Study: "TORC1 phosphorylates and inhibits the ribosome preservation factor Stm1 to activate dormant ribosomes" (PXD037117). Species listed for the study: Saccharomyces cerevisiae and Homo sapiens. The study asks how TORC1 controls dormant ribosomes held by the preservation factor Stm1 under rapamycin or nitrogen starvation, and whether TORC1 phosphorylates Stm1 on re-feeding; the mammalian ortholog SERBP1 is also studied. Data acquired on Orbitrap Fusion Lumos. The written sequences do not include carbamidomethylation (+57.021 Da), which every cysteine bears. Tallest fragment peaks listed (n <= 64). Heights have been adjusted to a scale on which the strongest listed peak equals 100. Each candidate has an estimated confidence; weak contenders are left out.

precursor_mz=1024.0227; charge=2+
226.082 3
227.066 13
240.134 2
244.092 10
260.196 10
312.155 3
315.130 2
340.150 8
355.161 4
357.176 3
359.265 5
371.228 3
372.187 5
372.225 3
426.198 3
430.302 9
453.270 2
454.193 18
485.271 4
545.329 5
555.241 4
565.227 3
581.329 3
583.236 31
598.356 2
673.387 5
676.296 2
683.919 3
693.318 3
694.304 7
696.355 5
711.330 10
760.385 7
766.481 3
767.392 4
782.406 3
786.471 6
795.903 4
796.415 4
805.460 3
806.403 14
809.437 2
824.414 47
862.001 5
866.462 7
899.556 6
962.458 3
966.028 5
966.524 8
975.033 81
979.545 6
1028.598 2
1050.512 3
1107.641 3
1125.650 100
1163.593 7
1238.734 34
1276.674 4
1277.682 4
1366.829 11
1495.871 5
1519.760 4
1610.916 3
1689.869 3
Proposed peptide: [Acetyl]-S[Phospho]DINEKLPELLQDAVLK - 0.99
Modifications: acetylation on the N-terminus and phosphorylation on S1
Backbone bonds with an ion: 14 of 16
Stretches of unproven order: S1-D2, L16-K17
Fragment annotation:
internal NE-H2O	226.082
b2-H3PO4	227.066
internal NE	244.092
y2	260.196
internal QDA	315.130
b3-H3PO4	340.150
internal INE	357.176
y3	359.265
internal EKL	371.228
internal NEK	372.187
y4	430.302
internal LPEL	453.270
b4-H3PO4	454.193
internal INEK	485.271
y5	545.329
internal PELLQ	581.329
b5-H3PO4	583.236
y6	673.387
y12^2	683.919
internal PELLQD	696.355
b6-H3PO4	711.330
b13-H3PO4^2	760.385
y7	786.471
b14-H3PO4^2	795.903
b14-H3PO4^2 isotope	796.415
y14^2	805.460
b7-H3PO4	824.414
y15^2	862.001
y8	899.556
precursor-H3PO4^2	975.033
y9	1028.598
b9-H3PO4	1050.512
y10-H2O	1107.641
y10	1125.650
b10-H3PO4	1163.593
y11	1238.734
b11-H3PO4	1276.674
b11-H3PO4 isotope	1277.682
y12	1366.829
y13	1495.871
b13-H3PO4	1519.760
b15-H3PO4	1689.869